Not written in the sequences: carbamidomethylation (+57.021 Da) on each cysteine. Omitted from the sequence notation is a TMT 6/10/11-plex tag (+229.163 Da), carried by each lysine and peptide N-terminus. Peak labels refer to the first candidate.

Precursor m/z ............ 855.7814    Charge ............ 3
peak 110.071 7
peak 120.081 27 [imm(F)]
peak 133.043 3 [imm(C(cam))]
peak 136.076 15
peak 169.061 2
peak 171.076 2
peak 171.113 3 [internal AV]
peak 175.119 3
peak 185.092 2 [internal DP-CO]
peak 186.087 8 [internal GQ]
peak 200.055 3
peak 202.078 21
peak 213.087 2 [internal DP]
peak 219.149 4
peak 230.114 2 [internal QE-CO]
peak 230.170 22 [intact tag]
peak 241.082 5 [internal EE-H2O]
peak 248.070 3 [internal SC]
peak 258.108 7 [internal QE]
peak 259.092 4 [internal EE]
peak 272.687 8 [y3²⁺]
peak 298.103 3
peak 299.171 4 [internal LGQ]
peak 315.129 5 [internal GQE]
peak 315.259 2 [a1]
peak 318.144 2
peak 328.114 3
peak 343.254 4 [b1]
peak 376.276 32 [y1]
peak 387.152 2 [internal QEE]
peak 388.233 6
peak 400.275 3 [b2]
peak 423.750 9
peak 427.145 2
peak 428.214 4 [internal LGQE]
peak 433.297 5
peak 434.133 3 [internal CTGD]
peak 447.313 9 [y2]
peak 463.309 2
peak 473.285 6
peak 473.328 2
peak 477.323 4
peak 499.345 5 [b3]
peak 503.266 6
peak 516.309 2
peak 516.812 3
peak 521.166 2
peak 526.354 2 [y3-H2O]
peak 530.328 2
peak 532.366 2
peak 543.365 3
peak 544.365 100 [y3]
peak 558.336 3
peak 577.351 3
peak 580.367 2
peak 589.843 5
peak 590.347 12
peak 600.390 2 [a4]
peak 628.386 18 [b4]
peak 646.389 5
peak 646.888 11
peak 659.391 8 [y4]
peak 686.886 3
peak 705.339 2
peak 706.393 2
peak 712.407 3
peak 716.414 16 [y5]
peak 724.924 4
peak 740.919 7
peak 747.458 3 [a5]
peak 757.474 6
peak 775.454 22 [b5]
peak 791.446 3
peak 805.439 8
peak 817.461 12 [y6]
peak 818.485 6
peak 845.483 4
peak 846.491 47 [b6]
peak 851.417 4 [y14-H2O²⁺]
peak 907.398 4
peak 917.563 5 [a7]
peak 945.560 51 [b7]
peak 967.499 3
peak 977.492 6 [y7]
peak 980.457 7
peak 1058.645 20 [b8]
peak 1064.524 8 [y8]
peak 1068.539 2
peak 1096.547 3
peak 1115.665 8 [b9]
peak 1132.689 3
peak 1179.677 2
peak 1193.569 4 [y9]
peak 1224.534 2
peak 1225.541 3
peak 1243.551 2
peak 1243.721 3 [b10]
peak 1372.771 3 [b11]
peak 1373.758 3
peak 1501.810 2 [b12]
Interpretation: IGVEFAVLGQEESCTGDPAK
Certainty: very high
Modifications: only the fixed ones | Molecular formula: C106[13C]8H183N25[15N]2O37S | Monoisotopic mass: 2564.3198 Da | Error: +1.0 ppm | Intensity explained: 68% | Bond coverage: 19 of 19

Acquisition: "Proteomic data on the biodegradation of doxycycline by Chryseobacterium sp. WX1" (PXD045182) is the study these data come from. The sample was prepared from Chryseobacterium sp. P567. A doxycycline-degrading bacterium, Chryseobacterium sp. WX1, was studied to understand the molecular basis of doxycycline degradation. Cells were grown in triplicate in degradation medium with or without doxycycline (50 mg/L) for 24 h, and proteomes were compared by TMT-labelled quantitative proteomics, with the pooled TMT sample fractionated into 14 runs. Sample details: strain: WX1; material: cells; time: 24 h; medium: doxycycline degradation medium. The enzyme used for digestion was trypsin. Peptides were fragmented with HCD and the spectra were recorded on Orbitrap Exploris 480.